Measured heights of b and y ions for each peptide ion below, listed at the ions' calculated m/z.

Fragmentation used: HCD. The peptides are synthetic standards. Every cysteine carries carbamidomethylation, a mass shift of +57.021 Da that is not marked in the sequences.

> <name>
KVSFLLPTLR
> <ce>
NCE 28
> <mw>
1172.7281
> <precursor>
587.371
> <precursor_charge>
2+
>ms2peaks
• (175.119,925) y1
• (228.171,3464) b2
• (288.203,117) y2
• (315.203,928) b3
• (389.251,155) y3
• (430.274,63) y7++
• (462.271,759) b4
• (473.790,44) y8++
• (486.303,5167) y4
• (523.324,39) y9++
• (575.355,1198) b5
• (599.388,3971) y5
• (688.439,1354) b6
• (712.472,2348) y6
• (785.492,23) b7
• (859.540,1536) y7
• (886.540,49) b8
• (946.572,9999) y8
• (999.624,140) b9
• (1045.641,2772) y9

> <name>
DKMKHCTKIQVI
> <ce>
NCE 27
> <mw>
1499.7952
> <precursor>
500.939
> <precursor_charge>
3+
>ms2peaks
• (132.102,6362) y1
• (231.170,2275) y2
• (244.129,1576) b2
• (320.665,702) b5++
• (400.681,643) b6++
• (499.776,1632) y8++
• (503.265,1504) b4
• (571.794,870) b9++
• (629.344,5556) y10++
• (635.823,6425) b10++
• (685.358,9999) b11++
• (861.486,581) y7

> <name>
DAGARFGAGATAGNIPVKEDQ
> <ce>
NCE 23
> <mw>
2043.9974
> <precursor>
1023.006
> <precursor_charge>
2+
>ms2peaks
• (147.076,155) y1
• (471.231,258) b5
• (519.241,2037) y4
• (609.286,340) b14++
• (618.299,257) b6
• (618.309,257) y5
• (665.829,658) b15++
• (714.355,149) b16++
• (714.360,149) y15++
• (715.362,6313) y6
• (746.358,274) b8
• (763.889,198) b17++
• (827.937,238) b18++
• (828.446,595) y7
• (865.945,258) y17++
• (874.417,312) b10
• (892.458,3706) b19++
• (901.463,489) y18++
• (929.974,630) y19++
• (942.489,177) y8
• (949.971,9999) b20++
• (965.492,5869) y20++
• (975.464,552) b11
• (999.511,448) y9
• (1046.501,621) b12
• (1070.548,305) y10
• (1171.595,194) y11
• (1217.566,572) b14
• (1299.654,244) y13
• (1330.650,3501) b15
• (1526.771,497) b17

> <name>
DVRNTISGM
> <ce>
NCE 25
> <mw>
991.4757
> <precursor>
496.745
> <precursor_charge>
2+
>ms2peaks
• (150.058,6108) y1
• (207.080,5375) y2
• (215.103,330) b2
• (293.651,212) b5++
• (294.112,5048) y3
• (371.204,346) b3
• (393.709,494) b7++
• (422.220,303) b8++
• (586.294,2198) b5
• (699.378,9999) b6
• (778.388,945) y7
• (786.410,7084) b7
• (843.432,4133) b8

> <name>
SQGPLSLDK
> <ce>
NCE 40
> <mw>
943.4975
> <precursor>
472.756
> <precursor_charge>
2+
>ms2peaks
• (147.113,9999) y1
• (216.098,8637) b2
• (262.140,7577) y2
• (273.119,1202) b3
• (336.700,1042) y6++
• (375.224,4575) y3
• (462.256,9706) y4
• (575.340,1858) y5
• (672.393,2971) y6
• (729.414,9179) y7

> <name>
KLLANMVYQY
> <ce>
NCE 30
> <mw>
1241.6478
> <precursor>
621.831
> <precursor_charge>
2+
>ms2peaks
• (182.081,5888) y1
• (242.186,303) b2
• (310.140,2575) y2
• (336.199,346) b6++
• (355.270,850) b3
• (385.733,1034) b7++
• (426.307,767) b4
• (467.265,298) b8++
• (473.203,1113) y3
• (531.294,115) b9++
• (540.350,1138) b5
• (572.271,98) y4
• (671.391,3889) b6
• (703.312,68) y5
• (770.459,9999) b7
• (933.523,4372) b8
• (1061.581,2053) b9

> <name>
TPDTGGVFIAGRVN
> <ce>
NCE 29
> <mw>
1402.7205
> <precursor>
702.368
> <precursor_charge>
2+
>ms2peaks
• (133.061,792) y1
• (199.108,2060) b2
• (314.135,5087) b3
• (415.182,2859) b4
• (445.252,2854) y4
• (472.204,884) b5
• (516.289,6235) y5
• (529.225,1050) b6
• (586.807,1318) b12++
• (628.294,2549) b7
• (629.373,3672) y6
• (636.341,1476) b13++
• (651.844,5341) y13++
• (775.362,967) b8
• (776.441,9999) y7
• (875.510,1971) y8
• (888.446,1013) b9
• (932.531,2932) y9
• (989.553,6840) y10
• (1090.600,4057) y11
• (1205.627,4797) y12

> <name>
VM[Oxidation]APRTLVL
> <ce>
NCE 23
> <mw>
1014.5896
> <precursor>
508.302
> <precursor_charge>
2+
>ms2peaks
• (132.102,3278) y1
• (231.170,2435) y2
• (247.111,5483) b2
• (318.148,2379) b3
• (336.679,201) b6++
• (344.254,40) y3
• (385.250,46) y7++
• (393.221,6674) b7++
• (442.755,9999) b8++
• (445.302,56) y4
• (458.768,1424) y8++
• (571.302,145) b5
• (601.403,201) y5
• (672.350,265) b6
• (698.456,4174) y6
• (769.493,8813) y7
• (785.434,5688) b7
• (884.502,4240) b8
• (916.528,957) y8